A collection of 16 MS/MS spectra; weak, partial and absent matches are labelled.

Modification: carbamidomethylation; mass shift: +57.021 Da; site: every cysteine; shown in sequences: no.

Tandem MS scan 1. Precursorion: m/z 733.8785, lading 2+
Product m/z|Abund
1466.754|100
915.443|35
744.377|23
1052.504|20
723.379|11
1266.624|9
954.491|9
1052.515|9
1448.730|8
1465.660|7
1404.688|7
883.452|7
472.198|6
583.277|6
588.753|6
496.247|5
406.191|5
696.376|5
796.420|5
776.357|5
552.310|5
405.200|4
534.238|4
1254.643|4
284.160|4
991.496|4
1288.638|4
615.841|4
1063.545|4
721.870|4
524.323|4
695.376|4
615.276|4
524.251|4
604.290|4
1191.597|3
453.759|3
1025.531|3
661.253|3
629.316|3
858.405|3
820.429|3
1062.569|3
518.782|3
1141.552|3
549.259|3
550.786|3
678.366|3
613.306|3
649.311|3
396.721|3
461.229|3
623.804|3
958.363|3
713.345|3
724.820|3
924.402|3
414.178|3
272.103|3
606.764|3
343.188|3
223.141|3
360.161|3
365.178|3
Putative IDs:
1) SLTLHGNPIEEEK | secure, 99%
Calculated monoisotopic mass: 1465.7413 Da | Intensity explained: 54% | Cleavages seen: 9 of 12 | Order not fixed by the main ion series: S1-L2, T3-L4, E12-K13
Labelled peaks: 284.160 b3-H2O | 405.200 y3 | 534.238 y4 | 552.310 b5 | 629.316 y5-H2O | 723.379 b7 | 744.377 y6 | 820.429 b8 | 858.405 y7 | 915.443 y8 | 1052.504 y9 | 1062.569 b10 | 1191.597 b11 | 1266.624 y11 | 1466.754 precursor

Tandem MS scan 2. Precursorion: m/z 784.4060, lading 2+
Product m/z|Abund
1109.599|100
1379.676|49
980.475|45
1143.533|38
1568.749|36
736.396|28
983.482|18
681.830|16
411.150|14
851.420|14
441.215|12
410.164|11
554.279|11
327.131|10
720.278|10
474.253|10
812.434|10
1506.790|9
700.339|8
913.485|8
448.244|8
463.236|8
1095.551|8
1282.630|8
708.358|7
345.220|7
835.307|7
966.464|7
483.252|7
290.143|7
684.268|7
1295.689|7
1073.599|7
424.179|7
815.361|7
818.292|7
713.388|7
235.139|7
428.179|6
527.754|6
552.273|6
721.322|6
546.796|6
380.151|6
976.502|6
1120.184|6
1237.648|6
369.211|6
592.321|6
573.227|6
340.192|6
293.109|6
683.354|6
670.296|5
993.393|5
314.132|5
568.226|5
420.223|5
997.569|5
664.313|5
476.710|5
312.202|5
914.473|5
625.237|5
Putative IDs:
1) TATGQPVTLFYVDR | probable, 90%
Calculated monoisotopic mass: 1566.8042 Da | Intensity explained: 22% | Cleavages seen: 6 of 13 | Order not fixed by the main ion series: T1-G4, P6-V7, L9-F10, Y11-V12, D13-R14
Labelled peaks: 290.143 y2 | 441.215 b5-H2O | 448.244 y7-H2O(2+) | 546.796 y9-NH3(2+) | 552.273 y4 | 812.434 y6 | 913.485 y7 | 1109.599 y9 | 1237.648 y10

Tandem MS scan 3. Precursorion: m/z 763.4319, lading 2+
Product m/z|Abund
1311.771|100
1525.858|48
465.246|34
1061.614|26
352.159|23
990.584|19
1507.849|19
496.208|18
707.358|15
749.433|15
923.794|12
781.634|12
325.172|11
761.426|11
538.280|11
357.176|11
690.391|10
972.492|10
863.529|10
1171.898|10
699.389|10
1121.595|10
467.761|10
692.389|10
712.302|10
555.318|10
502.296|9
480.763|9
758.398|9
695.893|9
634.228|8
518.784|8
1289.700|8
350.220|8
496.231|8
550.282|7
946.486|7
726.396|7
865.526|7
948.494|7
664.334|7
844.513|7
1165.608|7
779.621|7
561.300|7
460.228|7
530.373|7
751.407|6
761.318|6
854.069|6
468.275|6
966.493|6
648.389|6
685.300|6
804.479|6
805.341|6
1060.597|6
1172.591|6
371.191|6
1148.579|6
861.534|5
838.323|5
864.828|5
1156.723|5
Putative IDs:
1) DVHLAQLTSVTLTK | secure, 99%
Calculated monoisotopic mass: 1524.8512 Da | Intensity explained: 42% | Cleavages seen: 9 of 13 | Order not fixed by the main ion series: D1-V2, S9-T11, L12-T13
Labelled peaks: 352.159 b3 | 465.246 b4 | 648.389 y6 | 664.334 b6 | 690.391 b13(2+) | 749.433 y7 | 844.513 y8-H2O | 948.494 b9-NH3 | 990.584 y9 | 1061.614 y10 | 1148.579 b11-NH3 | 1165.608 b11 | 1311.771 y12 | 1525.858 precursor

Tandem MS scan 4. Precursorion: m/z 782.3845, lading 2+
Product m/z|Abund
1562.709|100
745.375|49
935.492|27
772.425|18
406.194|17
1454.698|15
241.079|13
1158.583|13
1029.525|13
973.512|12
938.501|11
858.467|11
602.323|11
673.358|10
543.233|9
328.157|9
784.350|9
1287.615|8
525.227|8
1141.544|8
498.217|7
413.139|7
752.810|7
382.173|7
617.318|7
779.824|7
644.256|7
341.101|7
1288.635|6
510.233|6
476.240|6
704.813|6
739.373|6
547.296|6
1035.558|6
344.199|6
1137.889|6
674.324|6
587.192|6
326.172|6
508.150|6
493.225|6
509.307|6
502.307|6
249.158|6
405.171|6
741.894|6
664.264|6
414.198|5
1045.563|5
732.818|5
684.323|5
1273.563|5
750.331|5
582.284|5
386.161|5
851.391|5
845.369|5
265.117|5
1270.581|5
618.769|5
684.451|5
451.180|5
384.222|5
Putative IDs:
1) YLEEGNIQAAEAQK | probable, 90%
Calculated monoisotopic mass: 1562.7577 Da | Intensity explained: 23% | Cleavages seen: 6 of 13 | Order not fixed by the main ion series: Y1-L2, G5-N6, A9-K14
Labelled peaks: 249.158 a2 | 384.222 int IQAA | 406.194 b3 | 414.198 int EGNI | 617.318 y6 | 745.375 y7 | 858.467 y8 | 1029.525 y10 | 1141.544 y11-NH3 | 1158.583 y11 | 1270.581 y12-NH3 | 1287.615 y12

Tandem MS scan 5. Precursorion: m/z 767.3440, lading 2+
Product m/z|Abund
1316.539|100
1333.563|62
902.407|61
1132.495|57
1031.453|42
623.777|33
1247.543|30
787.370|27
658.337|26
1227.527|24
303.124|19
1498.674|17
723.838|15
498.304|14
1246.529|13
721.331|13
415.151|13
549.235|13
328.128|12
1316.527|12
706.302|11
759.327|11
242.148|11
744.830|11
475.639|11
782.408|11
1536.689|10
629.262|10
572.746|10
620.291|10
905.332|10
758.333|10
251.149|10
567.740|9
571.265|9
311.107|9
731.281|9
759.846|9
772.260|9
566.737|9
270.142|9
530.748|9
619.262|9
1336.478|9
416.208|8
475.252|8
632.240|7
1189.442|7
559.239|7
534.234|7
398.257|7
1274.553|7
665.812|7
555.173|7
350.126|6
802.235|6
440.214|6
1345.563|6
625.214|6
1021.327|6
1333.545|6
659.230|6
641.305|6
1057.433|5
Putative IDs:
1) SLSNTEDECTHLK | secure, 99%
Calculated monoisotopic mass: 1532.6777 Da | Intensity explained: 50% | Cleavages seen: 9 of 12 | Order not fixed by the main ion series: T10-K13
Labelled peaks: 251.149 int HL | 270.142 b3-H2O | 498.304 y4 | 623.777 y10(2+) | 641.305 y5-NH3 | 658.337 y5 | 723.838 y12(2+) | 758.333 precursor-H2O(2+) | 787.370 y6 | 902.407 y7 | 1031.453 y8 | 1132.495 y9 | 1246.529 y10 | 1316.539 y11-NH3 | 1333.563 y11

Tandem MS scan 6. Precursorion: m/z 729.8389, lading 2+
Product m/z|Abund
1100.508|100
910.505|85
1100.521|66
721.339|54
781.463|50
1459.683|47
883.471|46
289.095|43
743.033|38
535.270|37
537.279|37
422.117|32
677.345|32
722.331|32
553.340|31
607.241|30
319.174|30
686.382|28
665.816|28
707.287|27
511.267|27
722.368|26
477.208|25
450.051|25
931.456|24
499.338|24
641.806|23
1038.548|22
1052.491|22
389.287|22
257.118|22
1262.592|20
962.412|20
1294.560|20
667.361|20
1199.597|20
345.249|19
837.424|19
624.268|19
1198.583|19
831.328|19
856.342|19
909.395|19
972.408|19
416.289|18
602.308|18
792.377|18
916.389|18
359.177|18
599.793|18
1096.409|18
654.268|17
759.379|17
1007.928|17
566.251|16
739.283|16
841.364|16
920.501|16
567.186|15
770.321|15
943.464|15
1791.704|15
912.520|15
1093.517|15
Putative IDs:
1) EMCQEDLHAVVK | secure, 99%
Calculated monoisotopic mass: 1457.6643 Da | Intensity explained: 25% | Cleavages seen: 8 of 11 | Order not fixed by the main ion series: E1-M2, D6-L7, V11-K12
Labelled peaks: 345.249 y3 | 416.289 y4 | 511.267 y9-NH3(2+) | 553.340 y5 | 599.793 y10(2+) | 607.241 b10(2+) | 721.339 precursor-NH3(2+) | 781.463 y7 | 910.505 y8 | 1038.548 y9 | 1096.409 b9-H2O | 1198.583 y10 | 1199.597 y10+i | 1294.560 b11-H2O

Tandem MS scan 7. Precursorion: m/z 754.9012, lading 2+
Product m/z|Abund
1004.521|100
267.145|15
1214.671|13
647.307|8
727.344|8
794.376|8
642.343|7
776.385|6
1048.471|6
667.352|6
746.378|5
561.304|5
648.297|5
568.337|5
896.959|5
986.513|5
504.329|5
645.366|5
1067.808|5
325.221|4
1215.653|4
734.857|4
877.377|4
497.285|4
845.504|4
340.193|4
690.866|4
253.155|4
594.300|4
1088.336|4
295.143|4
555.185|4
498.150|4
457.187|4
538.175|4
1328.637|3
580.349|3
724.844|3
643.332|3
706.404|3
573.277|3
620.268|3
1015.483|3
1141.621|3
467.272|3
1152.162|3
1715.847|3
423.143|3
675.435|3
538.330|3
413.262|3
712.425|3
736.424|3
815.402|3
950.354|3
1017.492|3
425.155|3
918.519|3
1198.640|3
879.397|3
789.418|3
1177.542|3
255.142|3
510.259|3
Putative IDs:
1) FFPIPIFHFSEK | probable, 90%
Calculated monoisotopic mass: 1507.7864 Da | Intensity explained: 48% | Cleavages seen: 5 of 11 | Order not fixed by the main ion series: P3-I4, P5-I6, F9-K12
Labelled peaks: 267.145 a2 | 295.143 b2 | 510.259 y4 | 642.343 int PIFHF | 647.307 y5 | 746.378 precursor-NH3(2+) | 776.385 y6-H2O | 794.376 y6 | 986.513 y8-H2O | 1004.521 y8 | 1214.671 y10 | 1215.653 b10-H2O

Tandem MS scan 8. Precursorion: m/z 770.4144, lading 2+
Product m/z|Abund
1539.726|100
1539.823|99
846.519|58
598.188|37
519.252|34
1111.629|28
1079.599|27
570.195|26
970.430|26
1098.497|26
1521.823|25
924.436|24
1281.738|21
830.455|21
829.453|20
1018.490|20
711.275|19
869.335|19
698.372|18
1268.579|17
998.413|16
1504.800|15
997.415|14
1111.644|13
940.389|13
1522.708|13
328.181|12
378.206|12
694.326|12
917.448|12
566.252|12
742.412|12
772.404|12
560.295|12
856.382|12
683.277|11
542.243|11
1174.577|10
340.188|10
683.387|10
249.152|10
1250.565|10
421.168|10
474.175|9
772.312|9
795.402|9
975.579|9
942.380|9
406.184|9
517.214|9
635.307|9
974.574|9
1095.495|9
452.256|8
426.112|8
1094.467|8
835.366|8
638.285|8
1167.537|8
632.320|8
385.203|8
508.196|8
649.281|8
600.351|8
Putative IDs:
1) EEGIHQGFQLLLR | probable, 90%
Calculated monoisotopic mass: 1538.8205 Da | Intensity explained: 21% | Cleavages seen: 4 of 12 | Order not fixed by the main ion series: G3-I4, G7-R13
Labelled peaks: 566.252 b5 | 694.326 b6 | 846.519 y7 | 974.574 y8 | 975.579 y8+i | 1111.644 y9 | 1281.738 y11 | 1539.823 precursor

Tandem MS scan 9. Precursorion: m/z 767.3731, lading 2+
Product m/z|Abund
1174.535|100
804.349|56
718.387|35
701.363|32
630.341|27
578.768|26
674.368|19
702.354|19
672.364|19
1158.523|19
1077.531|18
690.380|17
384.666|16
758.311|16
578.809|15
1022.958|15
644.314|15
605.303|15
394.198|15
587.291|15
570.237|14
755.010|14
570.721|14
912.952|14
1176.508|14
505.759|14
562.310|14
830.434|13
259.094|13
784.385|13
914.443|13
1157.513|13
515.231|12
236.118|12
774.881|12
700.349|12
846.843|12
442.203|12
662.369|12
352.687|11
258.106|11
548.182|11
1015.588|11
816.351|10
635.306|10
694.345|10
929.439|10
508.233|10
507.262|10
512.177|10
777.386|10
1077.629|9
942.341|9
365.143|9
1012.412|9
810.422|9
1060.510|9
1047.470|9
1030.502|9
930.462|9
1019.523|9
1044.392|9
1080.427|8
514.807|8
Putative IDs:
1) AADPSAM(ox)RLQSQSR | uncertain, 60%
Labelled peaks: 258.106 b3 | 587.291 y5-H2O | 605.303 y5 | 701.363 y6-NH3 | 718.387 y6 | 816.351 b8 | 929.439 b9

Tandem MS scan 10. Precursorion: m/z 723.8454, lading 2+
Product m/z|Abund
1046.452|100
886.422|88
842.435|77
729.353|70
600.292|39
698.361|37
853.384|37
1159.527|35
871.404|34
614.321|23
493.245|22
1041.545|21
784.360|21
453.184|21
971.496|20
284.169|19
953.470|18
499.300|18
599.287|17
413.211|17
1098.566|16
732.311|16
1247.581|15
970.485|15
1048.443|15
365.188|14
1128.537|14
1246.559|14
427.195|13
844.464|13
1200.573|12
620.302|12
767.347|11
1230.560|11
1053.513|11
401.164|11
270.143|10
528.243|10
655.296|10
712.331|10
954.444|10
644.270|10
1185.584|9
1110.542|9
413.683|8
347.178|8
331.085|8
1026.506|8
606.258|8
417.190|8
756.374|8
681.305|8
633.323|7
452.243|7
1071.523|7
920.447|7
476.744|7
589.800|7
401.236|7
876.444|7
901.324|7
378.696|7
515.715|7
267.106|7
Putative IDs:
1) SLSLCGMVWEHK | secure, 99%
Calculated monoisotopic mass: 1445.6795 Da | Intensity explained: 32% | Cleavages seen: 8 of 11 | Order not fixed by the main ion series: S1-L2, G6-M7, H11-K12
Labelled peaks: 270.143 b3-H2O | 284.169 y2 | 401.236 b4 | 413.211 y3 | 417.190 int MVW | 453.184 int WEH | 599.287 y4 | 698.361 y5 | 886.422 y7 | 1046.452 y8 | 1159.527 y9 | 1246.559 y10

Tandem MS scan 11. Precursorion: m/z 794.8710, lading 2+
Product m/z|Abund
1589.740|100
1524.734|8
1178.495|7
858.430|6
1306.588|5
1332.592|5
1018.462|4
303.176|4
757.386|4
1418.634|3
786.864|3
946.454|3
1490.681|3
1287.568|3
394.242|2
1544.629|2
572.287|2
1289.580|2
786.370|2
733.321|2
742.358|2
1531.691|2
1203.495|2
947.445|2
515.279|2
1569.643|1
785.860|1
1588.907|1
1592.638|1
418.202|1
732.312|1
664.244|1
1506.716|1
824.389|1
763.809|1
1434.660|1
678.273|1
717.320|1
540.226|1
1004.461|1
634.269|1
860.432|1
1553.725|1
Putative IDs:
1) GLSKEDAM(ox)CAYISK | probable, 90%
Calculated monoisotopic mass: 1587.7273 Da | Intensity explained: 3% | Cleavages seen: 3 of 13 | Order not fixed by the main ion series: G1-K4, D6-A10, Y11-K14
Labelled peaks: 515.279 b5 | 540.226 b10(2+) | 785.860 precursor-H2O(2+) | 824.389 y7-CH4SO | 1203.495 y10

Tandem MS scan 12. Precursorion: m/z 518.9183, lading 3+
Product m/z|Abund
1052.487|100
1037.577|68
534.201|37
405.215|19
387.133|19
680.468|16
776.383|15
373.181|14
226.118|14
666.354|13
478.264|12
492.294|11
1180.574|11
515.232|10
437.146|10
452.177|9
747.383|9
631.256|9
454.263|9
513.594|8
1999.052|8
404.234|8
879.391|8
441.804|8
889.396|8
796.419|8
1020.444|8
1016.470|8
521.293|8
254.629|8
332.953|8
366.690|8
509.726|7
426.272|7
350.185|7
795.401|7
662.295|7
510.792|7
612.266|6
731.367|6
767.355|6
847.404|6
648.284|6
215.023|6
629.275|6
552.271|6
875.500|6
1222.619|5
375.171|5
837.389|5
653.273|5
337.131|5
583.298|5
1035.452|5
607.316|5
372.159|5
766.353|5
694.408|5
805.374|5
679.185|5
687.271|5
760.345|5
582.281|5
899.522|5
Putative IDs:
1) CTLKPCEFPQFK | probable, 90%
Calculated monoisotopic mass: 1553.7371 Da | Intensity explained: 39% | Cleavages seen: 4 of 11 | Order not fixed by the main ion series: C1-L3, P5-C6, F8-K12
Labelled peaks: 372.159 b6-NH3(2+) | 375.171 b3 | 387.133 int PCE | 405.215 y3-NH3 | 437.146 int CEF | 509.726 b8-H2O(2+) | 534.201 int PCEF | 582.281 y9-NH3(2+) | 583.298 b5-NH3 | 631.256 int PCEFP | 666.354 y5 | 760.345 b6 | 795.401 y6 | 889.396 b7 | 1035.452 y8-NH3 | 1052.487 y8 | 1180.574 y9

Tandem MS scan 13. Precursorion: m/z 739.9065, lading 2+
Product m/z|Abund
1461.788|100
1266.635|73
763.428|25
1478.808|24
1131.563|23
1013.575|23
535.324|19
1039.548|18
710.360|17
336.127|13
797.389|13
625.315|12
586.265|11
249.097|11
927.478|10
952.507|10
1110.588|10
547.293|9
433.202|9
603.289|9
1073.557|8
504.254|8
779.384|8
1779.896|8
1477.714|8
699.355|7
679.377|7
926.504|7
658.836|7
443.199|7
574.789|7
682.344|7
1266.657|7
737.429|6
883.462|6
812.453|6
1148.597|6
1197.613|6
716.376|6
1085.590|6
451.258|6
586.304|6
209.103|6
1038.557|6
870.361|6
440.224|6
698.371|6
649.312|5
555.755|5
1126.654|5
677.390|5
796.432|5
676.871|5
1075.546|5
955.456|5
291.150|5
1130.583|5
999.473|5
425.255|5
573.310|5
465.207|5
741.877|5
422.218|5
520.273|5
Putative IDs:
1) QHSIHIIDFGLAK | secure, 99%
Calculated monoisotopic mass: 1477.8041 Da | Intensity explained: 33% | Cleavages seen: 6 of 12 | Order not fixed by the main ion series: Q1-S3, I7-D8, F9-G10, L11-K13
Labelled peaks: 249.097 b2-NH3 | 336.127 b3-NH3 | 433.202 int IDFG | 535.324 y5 | 574.789 b10(2+) | 586.265 b5-NH3 | 603.289 b5 | 698.371 b6-H2O | 699.355 b6-NH3 | 716.376 b6 | 763.428 y7 | 812.453 b7-NH3 | 927.478 b8-NH3 | 1013.575 y9 | 1073.557 b9-H2O | 1126.654 y10 | 1130.583 b10-H2O | 1131.563 b10-NH3 | 1148.597 b10 | 1478.808 precursor

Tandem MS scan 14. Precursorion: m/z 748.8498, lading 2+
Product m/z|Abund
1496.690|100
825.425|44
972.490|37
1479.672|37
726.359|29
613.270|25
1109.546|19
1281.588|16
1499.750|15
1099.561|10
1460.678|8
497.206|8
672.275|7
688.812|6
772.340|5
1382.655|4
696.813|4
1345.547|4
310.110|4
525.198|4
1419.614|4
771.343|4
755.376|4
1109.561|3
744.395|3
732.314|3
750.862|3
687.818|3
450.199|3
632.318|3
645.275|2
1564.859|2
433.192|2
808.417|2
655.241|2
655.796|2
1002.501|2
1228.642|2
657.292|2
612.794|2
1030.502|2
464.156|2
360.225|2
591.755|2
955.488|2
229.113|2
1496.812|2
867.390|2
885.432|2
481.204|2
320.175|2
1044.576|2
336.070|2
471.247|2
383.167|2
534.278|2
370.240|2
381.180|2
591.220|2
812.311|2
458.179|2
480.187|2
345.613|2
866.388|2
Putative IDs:
1) NTGDHFVLYMGSR | secure, 99%
Calculated monoisotopic mass: 1495.6878 Da | Intensity explained: 61% | Cleavages seen: 8 of 12 | Order not fixed by the main ion series: Y9-R13
Labelled peaks: 360.225 int FVL | 433.192 y4-NH3 | 497.206 a5 | 525.198 b5 | 612.794 y10(2+) | 613.270 y5 | 655.241 b6-NH3 | 672.275 b6 | 726.359 y6 | 771.343 b7 | 808.417 y7-NH3 | 825.425 y7 | 867.390 b8-NH3 | 955.488 y8-NH3 | 972.490 y8 | 1109.561 y9 | 1281.588 y11 | 1382.655 y12 | 1496.690 precursor

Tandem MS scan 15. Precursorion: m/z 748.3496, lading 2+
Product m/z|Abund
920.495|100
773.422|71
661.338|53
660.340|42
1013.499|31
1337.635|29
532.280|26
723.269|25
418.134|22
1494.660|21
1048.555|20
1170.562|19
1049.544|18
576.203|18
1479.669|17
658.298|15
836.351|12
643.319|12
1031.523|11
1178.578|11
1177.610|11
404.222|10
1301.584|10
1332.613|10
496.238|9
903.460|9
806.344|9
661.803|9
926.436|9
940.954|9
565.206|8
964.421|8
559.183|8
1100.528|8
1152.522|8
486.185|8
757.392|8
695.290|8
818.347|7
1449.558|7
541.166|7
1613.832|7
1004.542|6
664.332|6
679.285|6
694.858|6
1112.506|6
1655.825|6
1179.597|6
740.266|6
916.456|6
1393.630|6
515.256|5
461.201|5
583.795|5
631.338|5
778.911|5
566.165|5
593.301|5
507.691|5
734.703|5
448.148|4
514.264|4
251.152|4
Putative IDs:
1) SACEQFIQQQTR | secure, 99%
Calculated monoisotopic mass: 1494.6885 Da | Intensity explained: 50% | Cleavages seen: 8 of 11 | Order not fixed by the main ion series: S1-A2, Q10-R12
Labelled peaks: 404.222 y3 | 448.148 b4 | 514.264 y4-H2O | 515.256 y4-NH3 | 532.280 y4 | 559.183 b5-NH3 | 565.206 int CEQF | 576.203 b5 | 643.319 y5-NH3 | 660.340 y5 | 723.269 b6 | 773.422 y6 | 818.347 b7-H2O | 836.351 b7 | 903.460 y7-NH3 | 920.495 y7 | 964.421 b8 | 1031.523 y8-NH3 | 1048.555 y8 | 1177.610 y9 | 1337.635 y10

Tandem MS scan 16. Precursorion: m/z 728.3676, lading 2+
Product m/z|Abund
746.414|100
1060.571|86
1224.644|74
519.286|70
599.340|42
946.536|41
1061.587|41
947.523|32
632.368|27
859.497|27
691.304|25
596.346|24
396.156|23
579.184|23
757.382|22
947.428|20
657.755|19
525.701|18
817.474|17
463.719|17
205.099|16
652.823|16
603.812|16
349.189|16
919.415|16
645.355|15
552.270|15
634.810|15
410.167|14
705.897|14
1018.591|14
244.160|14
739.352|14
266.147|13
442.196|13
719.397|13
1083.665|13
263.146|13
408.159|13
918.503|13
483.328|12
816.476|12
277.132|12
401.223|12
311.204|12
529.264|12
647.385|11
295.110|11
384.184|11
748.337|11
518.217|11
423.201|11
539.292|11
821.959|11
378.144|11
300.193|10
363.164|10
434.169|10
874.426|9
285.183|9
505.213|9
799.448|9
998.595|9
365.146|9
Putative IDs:
1) TMYNSLNLGLSSR | secure, 99%
Calculated monoisotopic mass: 1454.7188 Da | Intensity explained: 33% | Cleavages seen: 6 of 12 | Order not fixed by the main ion series: T1-Y3, G9-R13
Labelled peaks: 205.099 a2 | 365.146 int YNS | 378.144 b3-H2O | 396.156 b3 | 519.286 y5 | 603.812 y11-NH3(2+) | 632.368 y6 | 746.414 y7 | 859.497 y8 | 946.536 y9 | 1060.571 y10

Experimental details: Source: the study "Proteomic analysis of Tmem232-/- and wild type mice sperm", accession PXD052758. Source organism: Mus musculus. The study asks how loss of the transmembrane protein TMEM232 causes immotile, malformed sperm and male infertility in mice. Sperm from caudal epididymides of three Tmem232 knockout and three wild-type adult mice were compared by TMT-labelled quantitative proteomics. Proteolysis was carried out with trypsin. Acquisition instrument: timsTOF Pro. Fragments with a clear isotope pattern were recalculated as singly charged ions.